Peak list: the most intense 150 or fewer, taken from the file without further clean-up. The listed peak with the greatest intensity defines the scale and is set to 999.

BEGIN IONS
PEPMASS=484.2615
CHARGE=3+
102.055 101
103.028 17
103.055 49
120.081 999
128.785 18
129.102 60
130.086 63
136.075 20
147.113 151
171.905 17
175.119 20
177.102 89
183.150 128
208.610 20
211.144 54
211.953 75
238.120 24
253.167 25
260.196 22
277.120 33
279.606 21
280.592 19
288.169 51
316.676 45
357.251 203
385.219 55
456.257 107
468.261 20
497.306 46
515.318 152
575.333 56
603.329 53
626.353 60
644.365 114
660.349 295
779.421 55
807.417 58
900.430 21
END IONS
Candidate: IRDAFGFEGTPIK
Confidence in the match: confident
Elemental formula: C67H103N17O19 | Theoretical neutral mass: 1449.7616 Da | Error: +0.7 ppm | Matched intensity: 85% | Backbone bonds with an ion: 9 of 12 | Protein: GTPase Der (der, P50743)
Fragment annotation: 102.055 Imm-E, 120.081 Imm-F, 129.102 y1-H2O+, 130.086 y1-NH3+, 147.113 y1+, 183.150 int PI-CO, 211.144 int PI, 253.167 b2-NH3+, 260.196 y2+, 277.120 int FE, 357.251 y3+, 385.219 b3+, 456.257 b4+, 497.306 y5-H2O+, 515.318 y5+, 575.333 a5+, 603.329 b5+, 626.353 y6-H2O+, 644.365 y6+, 660.349 b6+, 779.421 a7+, 807.417 b7+

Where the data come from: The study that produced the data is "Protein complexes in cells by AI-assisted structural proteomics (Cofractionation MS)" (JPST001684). Taxonomy: Bacillus subtilis subsp. subtilis str. 168. Cleaved with trypsin. Instrument = Q Exactive.